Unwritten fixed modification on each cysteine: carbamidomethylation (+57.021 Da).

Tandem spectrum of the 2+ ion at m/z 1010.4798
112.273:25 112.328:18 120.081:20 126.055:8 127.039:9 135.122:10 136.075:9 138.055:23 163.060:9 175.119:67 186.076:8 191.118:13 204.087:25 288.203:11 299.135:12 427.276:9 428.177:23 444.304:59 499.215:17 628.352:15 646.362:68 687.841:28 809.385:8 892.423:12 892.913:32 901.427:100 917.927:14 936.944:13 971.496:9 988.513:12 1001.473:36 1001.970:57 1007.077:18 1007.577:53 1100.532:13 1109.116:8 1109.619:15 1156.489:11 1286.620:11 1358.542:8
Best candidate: FAPSNEAWENLDSDIRR (prob. 99%)
Calculated monoisotopic mass: 2018.9446 Da | Precursor error: +0.2 ppm | Bonds covered: 8 of 16 | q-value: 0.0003
Fragment ions:
m/z 120.081: Imm-F
m/z 175.119: y1
m/z 191.118: a2
m/z 299.135: PSN internal
m/z 427.276: y3-NH3
m/z 428.177: PSNE internal
m/z 444.304: y3
m/z 499.215: PSNEA internal
m/z 628.352: y5-H2O
m/z 646.362: y5
m/z 687.841: y11^2
m/z 809.385: y13^2
m/z 892.423: y15-H2O^2
m/z 892.913: y15-NH3^2
m/z 901.427: y15^2
m/z 936.944: y16^2
m/z 971.496: y8-NH3
m/z 988.513: y8
m/z 1001.473: parent-H2O^2
m/z 1001.970: parent-NH3^2
m/z 1100.532: y9-NH3
m/z 1286.620: y10-NH3

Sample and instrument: The origin of the sample is Mus musculus. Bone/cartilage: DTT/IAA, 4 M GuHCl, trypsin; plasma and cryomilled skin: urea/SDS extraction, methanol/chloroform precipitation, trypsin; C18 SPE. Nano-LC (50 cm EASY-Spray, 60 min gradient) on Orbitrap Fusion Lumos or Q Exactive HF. Sample conditions: treatment: pulsed SILAC heavy lysine diet. Proteins were digested with trypsin. Fragmentation used: HCD.